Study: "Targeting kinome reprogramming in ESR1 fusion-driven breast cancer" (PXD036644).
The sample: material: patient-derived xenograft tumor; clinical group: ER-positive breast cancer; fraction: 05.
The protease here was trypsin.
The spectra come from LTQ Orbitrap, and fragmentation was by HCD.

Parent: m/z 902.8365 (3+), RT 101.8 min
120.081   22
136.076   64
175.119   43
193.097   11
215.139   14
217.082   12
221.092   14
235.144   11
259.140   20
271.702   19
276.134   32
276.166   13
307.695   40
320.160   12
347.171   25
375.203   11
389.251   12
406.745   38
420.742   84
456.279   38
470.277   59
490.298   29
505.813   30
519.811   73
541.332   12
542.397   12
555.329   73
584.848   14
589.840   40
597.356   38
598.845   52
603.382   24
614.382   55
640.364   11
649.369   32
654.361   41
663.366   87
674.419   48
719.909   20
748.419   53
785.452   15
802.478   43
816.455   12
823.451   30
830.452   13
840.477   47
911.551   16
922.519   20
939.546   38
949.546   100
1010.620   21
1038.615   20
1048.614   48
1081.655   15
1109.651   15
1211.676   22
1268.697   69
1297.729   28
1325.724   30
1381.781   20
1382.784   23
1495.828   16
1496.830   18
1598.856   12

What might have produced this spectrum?
(tmt)-LRDPEVVASELGYVFQAITLTR [secure]

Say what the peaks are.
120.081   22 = imm F
136.076   64 = imm Y
175.119   43 = y1
193.097   11 = int GY-CO
215.139   14 = int IT
217.082   12 = int SE
221.092   14 = int GY
235.144   11 = ?
259.140   20 = y2-NH3
271.702   19 = ?
276.134   32 = int FQ
276.166   13 = y2
307.695   40 = b3^2+
320.160   12 = int GYV
347.171   25 = int FQA
375.203   11 = int VFQ
389.251   12 = y3
406.745   38 = ?
420.742   84 = b5^2+
456.279   38 = ?
470.277   59 = b6^2+
490.298   29 = y4
505.813   30 = ?
519.811   73 = b7^2+
541.332   12 = ?
542.397   12 = ?
555.329   73 = b8^2+
584.848   14 = ?
589.840   40 = b9-H2O^2+
597.356   38 = b3-NH3
598.845   52 = b9^2+
603.382   24 = y5
614.382   55 = b3
640.364   11 = ?
649.369   32 = ?
654.361   41 = b10-H2O^2+
663.366   87 = b10^2+
674.419   48 = y6
719.909   20 = b11^2+
748.419   53 = b12^2+
785.452   15 = y7-NH3
802.478   43 = y7
816.455   12 = ?
823.451   30 = b5-NH3
830.452   13 = ?
840.477   47 = b5
911.551   16 = a6
922.519   20 = b6-NH3
939.546   38 = b6
949.546   100 = y8
1010.620   21 = a7
1038.615   20 = b7
1048.614   48 = y9
1081.655   15 = a8
1109.651   15 = b8
1211.676   22 = y10
1268.697   69 = y11
1297.729   28 = a10
1325.724   30 = b10
1381.781   20 = y12
1382.784   23 = y12 isotope
1495.828   16 = b12
1496.830   18 = b12 isotope
1598.856   12 = ?

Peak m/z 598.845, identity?
m/z 598.845 represents b9^2+, namely the first 9 residues (LRDPEVVAS), charge 2+.

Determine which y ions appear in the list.
y1, y2, y3, y4, y5, y6, y7, y8, y9, y10, y11 and y12.

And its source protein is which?
Uroporphyrinogen decarboxylase (UROD, P06132, Homo sapiens), residues 121 to 142.